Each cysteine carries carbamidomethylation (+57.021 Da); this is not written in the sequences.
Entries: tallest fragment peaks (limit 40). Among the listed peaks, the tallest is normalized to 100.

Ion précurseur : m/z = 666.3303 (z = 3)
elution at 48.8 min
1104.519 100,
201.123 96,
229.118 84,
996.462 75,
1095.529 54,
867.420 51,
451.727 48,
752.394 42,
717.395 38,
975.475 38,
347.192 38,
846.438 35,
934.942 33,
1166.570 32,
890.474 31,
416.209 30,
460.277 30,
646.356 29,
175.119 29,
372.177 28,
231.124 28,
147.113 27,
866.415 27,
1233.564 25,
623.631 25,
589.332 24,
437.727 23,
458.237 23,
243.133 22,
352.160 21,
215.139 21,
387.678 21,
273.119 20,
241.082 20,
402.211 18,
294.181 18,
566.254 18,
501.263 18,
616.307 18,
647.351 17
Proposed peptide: KHEGLEHAVEDYAETIR
Match confidence: almost certain
Next best: none
Molecular formula: C86H133N25O30
Monoisotopic mass: 1995.9650 Da
Share of listed intensity explained: 35%
Backbone bonds with an ion: 9 of 16
Precursor neutral mass: 1995.969 Da
Stretches of unproven order: E3-H7, A13-I16
Matched peaks:
1104.519 100 none,
201.123 96 none,
229.118 84 none,
996.462 75 y8,
1095.529 54 y9,
867.420 51 y7,
451.727 48 b8++,
752.394 42 y6,
717.395 38 none,
975.475 38 none,
347.192 38 none,
846.438 35 none,
934.942 33 y16++,
1166.570 32 y10,
890.474 31 none,
416.209 30 b7++,
460.277 30 none,
646.356 29 none,
175.119 29 y1,
372.177 28 none,
231.124 28 none,
147.113 27 none,
866.415 27 y15++,
1233.564 25 none,
623.631 25 y16+++,
589.332 24 y5,
437.727 23 none,
458.237 23 none,
243.133 22 none,
352.160 21 none,
215.139 21 none,
387.678 21 none,
273.119 20 none,
241.082 20 none,
402.211 18 none,
294.181 18 none,
566.254 18 none,
501.263 18 b9++,
616.307 18 none,
647.351 17 none

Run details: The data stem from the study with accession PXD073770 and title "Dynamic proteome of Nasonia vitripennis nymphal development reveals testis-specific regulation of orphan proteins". organism=Nasonia vitripennis. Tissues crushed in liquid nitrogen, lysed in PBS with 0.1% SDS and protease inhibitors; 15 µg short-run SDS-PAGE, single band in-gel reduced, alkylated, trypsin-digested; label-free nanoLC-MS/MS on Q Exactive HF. The digestion used trypsin. Instrument for these spectra: Q Exactive HF.